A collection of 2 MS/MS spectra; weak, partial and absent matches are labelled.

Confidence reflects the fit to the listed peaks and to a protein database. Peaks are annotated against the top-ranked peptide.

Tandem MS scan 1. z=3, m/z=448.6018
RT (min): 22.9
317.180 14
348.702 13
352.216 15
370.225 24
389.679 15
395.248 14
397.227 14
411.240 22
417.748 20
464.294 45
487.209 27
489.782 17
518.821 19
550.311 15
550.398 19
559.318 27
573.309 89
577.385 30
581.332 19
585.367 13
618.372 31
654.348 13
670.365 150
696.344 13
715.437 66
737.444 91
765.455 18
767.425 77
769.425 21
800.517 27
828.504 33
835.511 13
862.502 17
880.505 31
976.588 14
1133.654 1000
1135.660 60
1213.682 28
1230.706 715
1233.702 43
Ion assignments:
573.309  y5
670.365  y6 +P
767.425  y7 +P
880.505  y8 +I
1133.654  y10 +PR
1230.706  y11 +P
464.294  b4
577.385  b5 +I
828.504  b8 +PPG
1213.682  y11-NH3
800.517  a8
618.372  int(PRIPPG)
Best hit: LPPRIPPGFPPR
Confidence: 0.99
Formula: C65H102N18O13
Bonds covered: 7 of 11
Observed mass: 1342.784 Da

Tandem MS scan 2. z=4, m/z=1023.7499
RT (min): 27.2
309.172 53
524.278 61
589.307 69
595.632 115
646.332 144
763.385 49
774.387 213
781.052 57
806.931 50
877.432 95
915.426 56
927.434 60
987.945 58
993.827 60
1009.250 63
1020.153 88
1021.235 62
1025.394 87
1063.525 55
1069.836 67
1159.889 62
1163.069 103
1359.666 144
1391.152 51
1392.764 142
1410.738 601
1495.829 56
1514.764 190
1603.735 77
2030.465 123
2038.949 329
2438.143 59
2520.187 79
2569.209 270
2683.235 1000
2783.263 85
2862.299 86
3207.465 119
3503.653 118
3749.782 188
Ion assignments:
589.307  y5
646.332  y6 +G
774.387  y7 +Q
1410.738  y13
763.385  y14²⁺ +D
3503.653  b35
Best hit: AETPGTGAAFGGRRALPPNTSNAEENDPPTVELQGGLM(ox)PR
Confidence: 0.60
Alternative assignments: other 0.40
Observed mass: 4090.970 Da

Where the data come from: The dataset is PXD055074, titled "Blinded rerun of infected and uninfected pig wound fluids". Sample species: Sus scrofa domesticus. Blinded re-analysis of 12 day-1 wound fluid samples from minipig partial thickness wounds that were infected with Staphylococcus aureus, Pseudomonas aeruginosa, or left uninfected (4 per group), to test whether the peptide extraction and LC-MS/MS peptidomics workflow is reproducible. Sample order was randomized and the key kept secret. Conditions of this sample: material: wound fluid from dressing; time: 24 hours post infection (day 1); extract: endogenous peptides (30 kDa filtrate). The enzyme used for digestion was trypsin. Measurements were performed with timsTOF HT as the instrument.